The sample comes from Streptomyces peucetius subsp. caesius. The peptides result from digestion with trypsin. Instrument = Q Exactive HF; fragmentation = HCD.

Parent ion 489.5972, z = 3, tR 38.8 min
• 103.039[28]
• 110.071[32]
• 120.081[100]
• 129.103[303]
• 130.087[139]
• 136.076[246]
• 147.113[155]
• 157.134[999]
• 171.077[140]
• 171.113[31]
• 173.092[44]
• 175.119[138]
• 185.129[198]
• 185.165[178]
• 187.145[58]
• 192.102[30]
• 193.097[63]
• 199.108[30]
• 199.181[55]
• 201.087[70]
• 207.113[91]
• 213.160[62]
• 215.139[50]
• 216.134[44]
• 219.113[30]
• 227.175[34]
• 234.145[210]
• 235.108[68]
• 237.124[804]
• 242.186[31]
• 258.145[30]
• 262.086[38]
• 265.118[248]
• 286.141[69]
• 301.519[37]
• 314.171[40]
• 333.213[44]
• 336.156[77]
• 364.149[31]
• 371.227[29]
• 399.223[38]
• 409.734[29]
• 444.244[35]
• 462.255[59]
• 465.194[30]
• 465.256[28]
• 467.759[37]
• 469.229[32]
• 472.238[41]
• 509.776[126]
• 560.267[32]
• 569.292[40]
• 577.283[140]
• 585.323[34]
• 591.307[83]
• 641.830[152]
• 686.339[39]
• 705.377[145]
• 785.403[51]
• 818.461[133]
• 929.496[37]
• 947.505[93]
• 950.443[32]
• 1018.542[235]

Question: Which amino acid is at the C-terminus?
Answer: Residue: lysine (K).

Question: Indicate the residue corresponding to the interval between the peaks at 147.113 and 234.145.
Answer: The interval measures 87.032 and matches serine (S), residue mass 87.032.

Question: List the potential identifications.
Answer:
  AITYAELKDEVSK - very strong, 99%

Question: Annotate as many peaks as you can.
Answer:
m/z 129.103: y1-18
m/z 130.087: y1-17
m/z 136.076: imm Y
m/z 147.113: y1
m/z 157.134: a2
m/z 173.092: internal AE-28
m/z 185.129: b2
m/z 187.145: internal IT-28
m/z 201.087: internal AE
m/z 207.113: internal YA-28
m/z 215.139: internal IT
m/z 216.134: y2-18
m/z 234.145: y2
m/z 235.108: internal YA
m/z 237.124: internal TY-28
m/z 242.186: internal LK
m/z 265.118: internal TY
m/z 314.171: internal AEL
m/z 333.213: y3
m/z 336.156: internal TYA
m/z 364.149: internal YAE
m/z 371.227: internal ELK
m/z 409.734: y7^2
m/z 444.244: y4-18
m/z 462.255: y4
m/z 472.238: internal KDEV
m/z 509.776: y9^2
m/z 577.283: y5
m/z 591.307: y10^2
m/z 641.830: y11^2
m/z 705.377: y6
m/z 818.461: y7
m/z 929.496: y8-18
m/z 947.505: y8
m/z 1018.542: y9

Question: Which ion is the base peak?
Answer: mz=157.134; ion=a2; description=the first 2 residues (AI), charge 1+, minus CO

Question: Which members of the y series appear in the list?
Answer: y1, y2, y3, y4, y5, y6, y7, y8, y9, y10 and y11.

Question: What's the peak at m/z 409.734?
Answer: m/z 409.734 is identified as y7^2, representing the last 7 residues (LKDEVSK), charge 2+.

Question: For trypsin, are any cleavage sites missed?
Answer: Yes, 1: after K8.